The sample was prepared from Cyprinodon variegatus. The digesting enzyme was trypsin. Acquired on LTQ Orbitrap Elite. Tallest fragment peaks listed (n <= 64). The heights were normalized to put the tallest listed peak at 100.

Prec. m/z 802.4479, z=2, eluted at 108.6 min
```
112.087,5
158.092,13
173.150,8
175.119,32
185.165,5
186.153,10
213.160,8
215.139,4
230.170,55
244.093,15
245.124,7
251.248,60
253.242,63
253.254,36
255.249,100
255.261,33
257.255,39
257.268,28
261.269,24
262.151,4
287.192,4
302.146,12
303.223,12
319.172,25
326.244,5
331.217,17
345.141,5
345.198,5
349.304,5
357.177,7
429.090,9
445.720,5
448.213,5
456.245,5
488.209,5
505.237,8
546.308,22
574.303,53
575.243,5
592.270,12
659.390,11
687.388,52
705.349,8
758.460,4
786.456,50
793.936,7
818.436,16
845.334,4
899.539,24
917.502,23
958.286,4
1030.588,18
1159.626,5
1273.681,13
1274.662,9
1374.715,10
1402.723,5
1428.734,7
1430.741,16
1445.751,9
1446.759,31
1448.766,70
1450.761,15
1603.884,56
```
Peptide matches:
1. (tmt)-TNEIVILSGEGSR (prob. 99%)
Precursor error: +2.0 ppm | Share of listed intensity explained: 49% | Backbone bonds with an ion: 12 of 12 | Taxon: Cyprinodon variegatus | Residues the ladder does not order: none
Assigned peaks: 175.12 y1 | 262.15 y2 | 319.17 y3 | 448.21 y4 | 505.24 y5 | 592.27 y6 | 705.35 y7 | 818.44 y8 | 917.50 y9 | 1030.59 y10 | 1159.63 y11 | 1273.68 y12 | 331.22 b1 | 574.30 b3 | 687.39 b4 | 786.46 b5 | 899.54 b6 | 158.09 y1-NH3 | 245.12 y2-NH3 | 302.15 y3-NH3 | 488.21 y5-NH3 | 575.24 y6-NH3 | 303.22 a1 | 546.31 a3 | 659.39 a4 | 758.46 a5 | 793.94 parent-NH3++ | 1603.88 parent | 244.09 internal GEG | 326.24 internal IVI | 357.18 internal NEI | 456.25 internal NEIV | 112.09 imm(R-NH3) | 230.17 intact tag